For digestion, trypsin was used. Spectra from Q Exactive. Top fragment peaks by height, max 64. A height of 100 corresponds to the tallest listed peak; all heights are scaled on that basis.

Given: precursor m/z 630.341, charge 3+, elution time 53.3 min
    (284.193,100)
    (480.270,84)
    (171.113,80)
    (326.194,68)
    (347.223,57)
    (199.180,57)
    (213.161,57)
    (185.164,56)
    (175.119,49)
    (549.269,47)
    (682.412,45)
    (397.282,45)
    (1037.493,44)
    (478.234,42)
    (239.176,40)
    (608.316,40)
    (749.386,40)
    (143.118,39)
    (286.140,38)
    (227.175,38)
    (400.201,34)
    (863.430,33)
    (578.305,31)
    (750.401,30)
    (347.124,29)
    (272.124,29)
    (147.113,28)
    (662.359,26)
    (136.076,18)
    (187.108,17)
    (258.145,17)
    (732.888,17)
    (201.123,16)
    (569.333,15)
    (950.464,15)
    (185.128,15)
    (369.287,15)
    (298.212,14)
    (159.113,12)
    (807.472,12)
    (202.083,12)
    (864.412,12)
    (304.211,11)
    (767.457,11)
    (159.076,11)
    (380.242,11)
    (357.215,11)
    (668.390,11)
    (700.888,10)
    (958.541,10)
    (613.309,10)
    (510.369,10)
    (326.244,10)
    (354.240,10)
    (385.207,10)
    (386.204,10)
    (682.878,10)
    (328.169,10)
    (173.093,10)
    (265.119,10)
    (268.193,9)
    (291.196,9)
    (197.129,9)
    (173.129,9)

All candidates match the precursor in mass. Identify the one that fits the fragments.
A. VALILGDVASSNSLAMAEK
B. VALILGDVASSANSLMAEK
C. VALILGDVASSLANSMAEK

(A)
Matched fragment ions of the b and y series: 13 for A, 10 for B and 10 for C.

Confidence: confident, 99%
Matched peaks: 143.118 = a2; 147.113 = y1; 171.113 = b2; 258.145 = y2-18; 272.124 = internal GDV; 284.193 = b3; 286.140 = internal LGD; 298.212 = internal ALI; 369.287 = a4; 385.207 = internal LGDV; 386.204 = internal NSLA; 397.282 = b4; 478.234 = y4; 510.369 = b5; 549.269 = y5; 662.359 = y6; 682.412 = b7; 749.386 = y7; 863.430 = y8; 950.464 = y9; 1037.493 = y10